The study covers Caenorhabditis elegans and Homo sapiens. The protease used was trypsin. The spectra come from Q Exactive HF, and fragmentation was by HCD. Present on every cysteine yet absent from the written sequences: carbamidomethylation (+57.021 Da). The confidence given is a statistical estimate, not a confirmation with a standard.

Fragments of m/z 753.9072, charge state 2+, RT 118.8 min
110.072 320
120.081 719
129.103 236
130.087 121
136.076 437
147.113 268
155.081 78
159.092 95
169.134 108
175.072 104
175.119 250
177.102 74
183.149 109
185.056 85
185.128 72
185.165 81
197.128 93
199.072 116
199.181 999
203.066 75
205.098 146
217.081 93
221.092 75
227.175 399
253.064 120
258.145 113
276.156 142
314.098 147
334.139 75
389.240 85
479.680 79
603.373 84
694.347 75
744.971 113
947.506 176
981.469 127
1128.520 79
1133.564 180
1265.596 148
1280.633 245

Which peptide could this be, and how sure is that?
LIFGESEQTLIEK
How sure: 0.99

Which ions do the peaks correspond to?
immonium F: 120.081
y1-H2O: 129.103
y1-NH3: 130.087
y1: 147.113
int FG-CO: 177.102
int ES-H2O: 199.072
a2: 199.181
int FG: 205.098
int ES: 217.081
b2: 227.175
y2-H2O: 258.145
y2: 276.156
int FGE: 334.139
y3: 389.240
y5: 603.373
y8: 947.506
y10: 1133.564
y11: 1280.633

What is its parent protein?
Uncharacterized protein (C33D9.13, C6KRJ1, Caenorhabditis elegans), residues 178 to 190.

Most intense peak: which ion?
At m/z 199.181: a2, corresponding to the first 2 residues (LI), charge 1+, minus CO.

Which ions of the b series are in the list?
b2.